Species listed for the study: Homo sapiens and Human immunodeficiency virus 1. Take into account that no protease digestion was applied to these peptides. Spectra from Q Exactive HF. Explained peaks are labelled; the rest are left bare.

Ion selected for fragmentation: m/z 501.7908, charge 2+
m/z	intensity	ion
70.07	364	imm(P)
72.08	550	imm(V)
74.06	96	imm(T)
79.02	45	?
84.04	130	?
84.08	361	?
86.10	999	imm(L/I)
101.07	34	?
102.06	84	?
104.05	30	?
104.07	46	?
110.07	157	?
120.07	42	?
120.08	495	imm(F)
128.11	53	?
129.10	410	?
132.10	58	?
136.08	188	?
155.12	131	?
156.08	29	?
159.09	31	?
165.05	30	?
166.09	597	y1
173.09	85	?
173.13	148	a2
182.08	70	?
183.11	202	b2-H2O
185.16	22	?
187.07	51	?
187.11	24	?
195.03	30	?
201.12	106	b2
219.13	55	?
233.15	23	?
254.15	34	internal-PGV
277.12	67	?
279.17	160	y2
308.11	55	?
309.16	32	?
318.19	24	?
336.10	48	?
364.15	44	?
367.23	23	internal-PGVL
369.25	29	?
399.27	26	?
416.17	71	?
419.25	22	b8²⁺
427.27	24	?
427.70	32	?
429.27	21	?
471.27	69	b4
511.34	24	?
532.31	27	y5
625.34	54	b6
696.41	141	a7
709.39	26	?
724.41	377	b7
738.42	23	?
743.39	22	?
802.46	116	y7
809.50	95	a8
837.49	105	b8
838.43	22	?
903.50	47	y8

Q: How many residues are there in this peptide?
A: A total of 9 residues.

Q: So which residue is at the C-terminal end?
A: Phenylalanine (F).

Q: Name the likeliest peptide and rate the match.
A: VTNRPGVLF
Assignment confidence: almost certain

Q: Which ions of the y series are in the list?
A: y1, y2, y5, y7 and y8.